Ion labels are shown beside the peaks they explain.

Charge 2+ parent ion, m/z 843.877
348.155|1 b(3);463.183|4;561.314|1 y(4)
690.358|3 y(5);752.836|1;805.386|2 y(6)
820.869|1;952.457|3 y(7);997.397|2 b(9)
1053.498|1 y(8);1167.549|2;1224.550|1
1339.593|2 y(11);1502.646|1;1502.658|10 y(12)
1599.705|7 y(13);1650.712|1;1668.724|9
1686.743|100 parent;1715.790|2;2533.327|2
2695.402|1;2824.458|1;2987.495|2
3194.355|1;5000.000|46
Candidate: SPYNGDTFDEWTVR
Posterior probability: 90%
Lower-ranked matches: none
Modified residues: none; Molecular formula: C75H103N19O26; Monoisotopic mass: 1685.7322 Da; Bonds covered: 8 of 13

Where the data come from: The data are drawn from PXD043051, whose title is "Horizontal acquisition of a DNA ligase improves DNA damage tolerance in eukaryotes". organism=Adineta vaga. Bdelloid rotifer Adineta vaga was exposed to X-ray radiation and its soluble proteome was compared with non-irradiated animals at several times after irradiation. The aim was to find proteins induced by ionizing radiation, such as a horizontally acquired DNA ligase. The sample: material: whole animal soluble protein extract. Cleaved with trypsin. Acquisition was done on timsTOF Pro.